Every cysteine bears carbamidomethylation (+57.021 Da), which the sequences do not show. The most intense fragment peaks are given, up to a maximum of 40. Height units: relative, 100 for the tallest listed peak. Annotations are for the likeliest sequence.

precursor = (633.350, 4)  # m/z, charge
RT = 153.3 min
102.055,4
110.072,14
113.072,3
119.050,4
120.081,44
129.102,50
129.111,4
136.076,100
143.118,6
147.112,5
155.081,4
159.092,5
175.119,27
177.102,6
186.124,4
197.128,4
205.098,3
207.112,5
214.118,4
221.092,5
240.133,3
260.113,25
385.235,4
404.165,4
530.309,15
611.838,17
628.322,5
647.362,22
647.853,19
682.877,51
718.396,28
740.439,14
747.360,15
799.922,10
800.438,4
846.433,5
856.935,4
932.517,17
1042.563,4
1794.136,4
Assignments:
136.08 → Y immonium
175.12 → y_1
214.12 → AAA internal
221.09 → b_2
385.24 → y_3-17
530.31 → y_9^2
611.84 → y_10^2
647.36 → y_11^2
682.88 → y_12^2
718.40 → y_13^2
799.92 → y_14^2
856.94 → y_15^2
932.52 → b_9
ID: YGVKVGLTNYAAAYCTGLLLARR - fairly high
Monoisotopic mass: 2529.3526 Da; Measured neutral mass: 2529.371 Da

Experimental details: Biological source: Homo sapiens. Sample details: material: primary fibroblasts; treatment: untreated control; extract: nuclear protein fraction; method: LC-MS/MS Q Exactive, data-dependent, label-free. Digested with trypsin. The data were collected using HCD fragmentation.